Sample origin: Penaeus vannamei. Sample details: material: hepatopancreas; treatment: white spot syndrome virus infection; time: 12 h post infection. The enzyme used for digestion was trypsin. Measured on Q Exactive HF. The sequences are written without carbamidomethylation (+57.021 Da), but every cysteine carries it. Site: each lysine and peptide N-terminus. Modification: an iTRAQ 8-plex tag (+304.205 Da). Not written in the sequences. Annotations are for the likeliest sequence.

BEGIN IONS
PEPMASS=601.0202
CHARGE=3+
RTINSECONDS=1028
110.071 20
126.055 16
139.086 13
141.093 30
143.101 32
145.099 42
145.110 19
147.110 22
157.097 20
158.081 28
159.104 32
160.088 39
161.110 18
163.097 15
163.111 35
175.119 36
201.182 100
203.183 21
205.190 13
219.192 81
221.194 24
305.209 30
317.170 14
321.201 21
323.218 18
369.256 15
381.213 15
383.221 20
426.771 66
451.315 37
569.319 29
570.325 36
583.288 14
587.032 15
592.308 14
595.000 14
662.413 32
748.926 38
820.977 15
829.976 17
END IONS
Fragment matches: whole tag = 305.209, b1++ = 369.256, b2++ = 426.771, y1 = 451.315, b5++ = 570.325, y3 = 662.413
Ranked matches: {"KDASEPNK": "95%"}
Molecular formula: C57[13C]21H133N20[15N]3O24 | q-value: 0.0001 | Protein: Defective in cullin neddylation protein (C7M84_000403, A0A423TWK9) | Location: 72-79 | Taxon: Penaeus vannamei | Measured neutral mass: 1800.039 Da | Specificity: one end was not made by the enzyme | Residues whose order the peaks leave open: A3-E5, P6-N7